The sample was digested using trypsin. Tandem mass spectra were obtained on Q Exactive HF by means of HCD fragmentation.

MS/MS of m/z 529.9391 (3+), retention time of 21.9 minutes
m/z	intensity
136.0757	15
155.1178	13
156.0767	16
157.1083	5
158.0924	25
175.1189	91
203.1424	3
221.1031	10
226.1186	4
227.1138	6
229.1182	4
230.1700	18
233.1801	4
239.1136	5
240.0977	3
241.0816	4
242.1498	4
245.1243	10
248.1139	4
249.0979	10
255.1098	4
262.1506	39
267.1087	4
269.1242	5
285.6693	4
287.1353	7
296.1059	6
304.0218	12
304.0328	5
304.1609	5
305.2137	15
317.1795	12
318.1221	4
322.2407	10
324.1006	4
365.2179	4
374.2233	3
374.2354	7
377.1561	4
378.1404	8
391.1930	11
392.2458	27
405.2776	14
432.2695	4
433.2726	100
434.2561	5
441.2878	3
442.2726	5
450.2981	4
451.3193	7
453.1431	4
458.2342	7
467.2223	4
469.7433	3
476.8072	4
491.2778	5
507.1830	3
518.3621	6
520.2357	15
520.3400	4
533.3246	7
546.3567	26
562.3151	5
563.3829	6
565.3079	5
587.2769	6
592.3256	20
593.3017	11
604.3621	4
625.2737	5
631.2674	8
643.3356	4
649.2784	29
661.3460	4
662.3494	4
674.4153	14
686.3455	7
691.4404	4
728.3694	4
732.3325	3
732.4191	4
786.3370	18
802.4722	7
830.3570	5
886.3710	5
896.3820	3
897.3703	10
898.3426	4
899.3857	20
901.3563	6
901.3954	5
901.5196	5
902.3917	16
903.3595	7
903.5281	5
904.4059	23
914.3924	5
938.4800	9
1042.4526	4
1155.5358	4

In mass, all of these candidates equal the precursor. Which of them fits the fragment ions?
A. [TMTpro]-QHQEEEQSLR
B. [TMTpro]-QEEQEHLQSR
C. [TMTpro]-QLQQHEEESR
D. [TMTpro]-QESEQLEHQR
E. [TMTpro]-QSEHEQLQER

C

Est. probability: 99%
Interpreted peaks: 157.1083: y1-18, 158.0924: y1-17, 175.1189: y1, 239.1136: int. HE-28, 242.1498: int. LQ, 245.1243: y2-17, 249.0979: int. HE-18, 262.1506: y2, 267.1087: int. HE, 305.2137: tag ion, 391.1930: y3, 405.2776: a1, 433.2726: b1, 518.3621: a2, 520.2357: y4, 546.3567: b2, 631.2674: y5-18, 649.2784: y5, 674.4153: b3, 786.3370: y6, 802.4722: b4, 896.3820: y7-18, 897.3703: y7-17, 914.3924: y7, 1042.4526: y8, 1155.5358: y9